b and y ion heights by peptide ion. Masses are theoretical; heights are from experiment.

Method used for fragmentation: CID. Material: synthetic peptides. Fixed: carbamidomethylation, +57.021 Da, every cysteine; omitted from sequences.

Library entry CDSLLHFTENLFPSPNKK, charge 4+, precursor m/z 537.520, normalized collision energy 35
243.655	10	y4(2+)
276.065	30	b2
335.698	170	y6(2+)
363.097	40	b3
409.232	80	y7(2+)
437.200	20	b7(2+)
465.774	30	y8(2+)
476.181	20	b4
486.303	90	y4
487.724	40	b8(2+)
520.272	130	y13(3+)
522.795	30	y9(2+)
552.245	30	b9(2+)
557.967	60	y14(3+)
573.336	50	y5
587.317	30	y10(2+)
589.265	20	b5
595.661	40	y15(3+)
609.266	380	b10(2+)
637.841	30	y11(2+)
663.014	50	y17(3+)
665.808	669	b11(2+)
667.656	220	b17(3+)
670.388	999	y6
711.375	130	y12(2+)
726.324	30	b6
739.343	50	b12(2+)
779.904	20	y13(2+)
817.457	30	y7
1217.526	30	b10

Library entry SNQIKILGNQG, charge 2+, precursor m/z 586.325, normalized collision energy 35
202.082	50	b2
204.098	90	y2
318.141	60	y3
330.141	160	b3
375.162	340	y4
443.225	280	b4
484.780	60	b9(2+)
485.788	90	y9(2+)
488.246	230	y5
542.809	20	y10(2+)
548.809	619	b10(2+)
571.320	50	b5
601.330	90	y6
684.404	260	b6
729.425	400	y7
797.488	999	b7
842.509	190	y8
854.509	140	b8
968.552	160	b9
970.568	70	y9

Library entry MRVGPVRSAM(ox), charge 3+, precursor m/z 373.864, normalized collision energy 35
166.053	130	y1
271.149	111	b5(2+)
288.149	37	b2
320.684	111	b6(2+)
324.122	37	y3
338.676	130	y6(2+)
367.187	111	y7(2+)
398.734	185	b7(2+)
416.721	37	y8(2+)
442.250	55	b8(2+)
444.239	74	b4
477.769	999	b9(2+)
480.223	185	y4
494.771	166	y9(2+)
579.292	74	y5

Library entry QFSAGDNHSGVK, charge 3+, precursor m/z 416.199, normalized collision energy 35
276.134	31	b2
321.172	624	y6(2+)
378.685	62	y7(2+)
390.235	94	y4
407.196	999	y8(2+)
442.715	250	y9(2+)
486.231	562	y10(2+)
527.294	125	y5
550.741	94	b11(2+)

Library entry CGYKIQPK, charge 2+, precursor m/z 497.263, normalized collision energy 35
147.113	50	y1
218.059	60	b2
243.158	30	y4(2+)
244.166	679	y2
255.112	10	b4(2+)
307.205	20	y5(2+)
311.655	30	b5(2+)
372.224	110	y3
375.684	70	b6(2+)
381.123	240	b3
388.737	140	y6(2+)
417.248	160	y7(2+)
424.210	140	b7(2+)
485.308	270	y4
509.218	70	b4
613.403	210	y5
622.302	150	b5
750.360	999	b6
776.466	180	y6
833.488	10	y7
847.413	100	b7